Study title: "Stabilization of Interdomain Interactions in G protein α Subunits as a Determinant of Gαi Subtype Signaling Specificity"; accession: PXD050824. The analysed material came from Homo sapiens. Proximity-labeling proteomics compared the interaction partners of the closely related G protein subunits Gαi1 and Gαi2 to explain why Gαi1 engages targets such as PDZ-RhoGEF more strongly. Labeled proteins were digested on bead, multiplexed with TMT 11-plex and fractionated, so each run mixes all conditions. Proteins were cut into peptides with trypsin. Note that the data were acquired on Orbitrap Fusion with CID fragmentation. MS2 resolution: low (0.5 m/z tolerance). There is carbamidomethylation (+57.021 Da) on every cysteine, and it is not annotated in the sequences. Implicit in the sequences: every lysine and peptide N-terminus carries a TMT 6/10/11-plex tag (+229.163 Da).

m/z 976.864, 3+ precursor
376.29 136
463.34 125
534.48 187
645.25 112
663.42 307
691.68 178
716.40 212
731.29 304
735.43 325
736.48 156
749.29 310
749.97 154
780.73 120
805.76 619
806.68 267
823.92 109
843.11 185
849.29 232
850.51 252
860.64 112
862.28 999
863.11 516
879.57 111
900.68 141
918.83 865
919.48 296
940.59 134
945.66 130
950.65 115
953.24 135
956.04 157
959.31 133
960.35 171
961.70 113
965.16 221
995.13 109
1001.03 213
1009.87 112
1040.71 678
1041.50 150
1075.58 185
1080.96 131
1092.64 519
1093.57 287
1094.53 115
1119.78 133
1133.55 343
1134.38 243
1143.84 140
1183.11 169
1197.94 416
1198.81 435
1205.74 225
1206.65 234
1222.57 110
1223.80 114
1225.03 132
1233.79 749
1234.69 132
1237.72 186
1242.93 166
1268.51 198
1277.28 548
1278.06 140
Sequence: STQ[Deamidated]VPHFLLEDLLLNEWEASK - long shot; else STQVPHFLLEDLLLN[Deamidated]EWEASK - long shot
The site of the modification is ambiguous.
Neutral mass: 2927.570 Da
Annotation for the first candidate:
376.29 → y1
463.34 → y2
534.48 → y3
663.42 → y4
716.40 → y10²⁺
749.29 → b11²⁺
805.76 → b12²⁺
862.28 → b13²⁺
918.83 → b14²⁺
1040.71 → b16²⁺
1075.58 → y7-NH3
1092.64 → y7
1133.55 → b17²⁺
1197.94 → b18²⁺
1205.74 → y8
1233.79 → b19²⁺
1277.28 → b20²⁺